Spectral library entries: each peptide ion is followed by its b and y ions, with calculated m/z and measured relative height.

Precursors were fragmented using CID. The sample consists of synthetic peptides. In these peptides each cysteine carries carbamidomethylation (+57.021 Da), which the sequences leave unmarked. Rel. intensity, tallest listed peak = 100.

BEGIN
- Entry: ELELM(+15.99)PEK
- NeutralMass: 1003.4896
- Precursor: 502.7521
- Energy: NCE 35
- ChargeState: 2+
147.11, 2 "y1"
243.13, 6 "b2"
260.63, 2 "y4²⁺"
276.16, 4 "y2"
317.17, 3 "y5²⁺"
372.18, 7 "b3"
373.21, 100 "y3"
381.69, 6 "y6²⁺"
438.23, 2 "y7²⁺"
485.26, 15 "b4"
520.24, 39 "y4"
632.30, 4 "b5"
633.33, 19 "y5"
762.37, 12 "y6"
858.39, 2 "b7"
END

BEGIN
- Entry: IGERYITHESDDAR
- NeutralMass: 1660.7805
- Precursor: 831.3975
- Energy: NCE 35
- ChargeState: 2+
246.16, 27 "y2"
361.18, 16 "y3"
456.26, 6 "b4"
476.21, 1 "y4"
550.28, 3 "b9²⁺"
563.24, 14 "y5"
619.32, 2 "b5"
651.31, 3 "b11²⁺"
681.82, 21 "y11²⁺"
692.28, 3 "y6"
708.82, 3 "b12²⁺"
732.40, 7 "b6"
744.34, 7 "b13²⁺"
746.34, 4 "y12²⁺"
774.86, 3 "y13²⁺"
833.45, 1 "b7"
930.39, 8 "y8"
970.51, 6 "b8"
1043.48, 4 "y9"
1099.55, 19 "b9"
1206.54, 11 "y10"
1301.61, 39 "b11"
1416.64, 100 "b12"
1487.68, 5 "b13"
END

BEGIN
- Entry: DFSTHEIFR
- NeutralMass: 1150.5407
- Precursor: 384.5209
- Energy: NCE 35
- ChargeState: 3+
263.10, 15 "b2"
322.19, 2 "y2"
351.19, 2 "y5²⁺"
401.71, 8 "y6²⁺"
445.23, 100 "y7²⁺"
END

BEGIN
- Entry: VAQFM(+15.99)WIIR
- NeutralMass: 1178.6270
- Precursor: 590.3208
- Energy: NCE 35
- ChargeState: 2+
171.11, 4 "b2"
175.12, 11 "y1"
288.20, 49 "y2"
294.19, 3 "y4²⁺"
299.17, 21 "b3"
367.70, 2 "y5²⁺"
401.29, 24 "y3"
441.24, 4 "y6²⁺"
446.24, 10 "b4"
505.27, 100 "y7²⁺"
540.79, 70 "y8²⁺"
587.37, 3 "y4"
734.40, 40 "y5"
779.35, 14 "b6"
881.47, 99 "y6"
892.44, 39 "b7"
1005.52, 39 "b8"
1009.53, 22 "y7"
1080.57, 3 "y8"
END

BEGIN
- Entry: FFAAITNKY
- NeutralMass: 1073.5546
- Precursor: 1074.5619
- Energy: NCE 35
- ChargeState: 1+
310.18, 1 "y2"
366.18, 16 "b3"
424.22, 15 "y3"
437.22, 33 "b4"
525.27, 31 "y4"
550.30, 28 "b5"
638.35, 24 "y5"
651.35, 13 "b6"
709.39, 17 "y6"
765.39, 34 "b7"
780.43, 40 "y7"
893.49, 100 "b8"
END

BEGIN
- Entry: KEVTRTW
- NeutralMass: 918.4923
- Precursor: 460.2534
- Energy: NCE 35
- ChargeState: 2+
205.10, 6 "y1"
258.14, 5 "b2"
306.14, 4 "y2"
357.21, 6 "b3"
358.21, 9 "b6²⁺"
396.21, 2 "y6²⁺"
563.29, 20 "y4"
614.36, 3 "b5"
662.36, 67 "y5"
715.41, 3 "b6"
791.40, 100 "y6"
END